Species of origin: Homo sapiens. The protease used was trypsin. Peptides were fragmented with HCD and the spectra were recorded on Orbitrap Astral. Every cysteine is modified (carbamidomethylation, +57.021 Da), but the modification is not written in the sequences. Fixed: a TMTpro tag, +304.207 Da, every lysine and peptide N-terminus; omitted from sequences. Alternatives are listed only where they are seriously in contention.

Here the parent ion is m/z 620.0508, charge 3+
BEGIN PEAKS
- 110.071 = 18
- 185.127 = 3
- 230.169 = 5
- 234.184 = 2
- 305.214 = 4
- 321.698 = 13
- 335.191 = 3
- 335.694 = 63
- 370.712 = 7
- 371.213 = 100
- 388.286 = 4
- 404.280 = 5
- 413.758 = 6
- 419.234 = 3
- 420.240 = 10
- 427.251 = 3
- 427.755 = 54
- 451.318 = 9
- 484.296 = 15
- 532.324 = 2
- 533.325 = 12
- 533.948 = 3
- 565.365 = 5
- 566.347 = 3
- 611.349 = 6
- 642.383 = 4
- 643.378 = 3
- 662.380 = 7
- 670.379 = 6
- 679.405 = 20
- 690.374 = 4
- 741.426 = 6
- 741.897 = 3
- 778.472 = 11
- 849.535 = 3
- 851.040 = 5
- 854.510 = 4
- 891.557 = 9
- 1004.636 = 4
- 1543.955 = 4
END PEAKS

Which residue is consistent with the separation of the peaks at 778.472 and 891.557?
Measured gap 113.085 versus residue mass 113.084: a match to leucine or isoleucine (L/I).

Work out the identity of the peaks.
y1 +K (451.318) | y2 +N (565.365) | y3 +N (679.405) | y4 +V (778.472) | y5 +L (891.557) | y6 +I (1004.636) | b1 +N[Deamidated] (420.240) | b2 +L (533.325) | b3 +H (670.379) | b3++ (335.694) | b4 +A (741.426) | b4++ (371.213) | b5 +L (854.510) | b5++ (427.755) | b6++ +I (484.296) | y3-NH3 (662.380) | b7-NH3++ (532.324) | a3 (642.383) | internal AL (185.127) | imm(H) (110.071) | whole tag (305.214)

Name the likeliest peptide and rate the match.
N[Deamidated]LHALILVNNK
Confidence: firm

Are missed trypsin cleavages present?
No missed cleavages.

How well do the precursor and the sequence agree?
The expected m/z is 620.0517, making the error -1.5 ppm.

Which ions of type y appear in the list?
y1, y2, y3, y4, y5 and y6.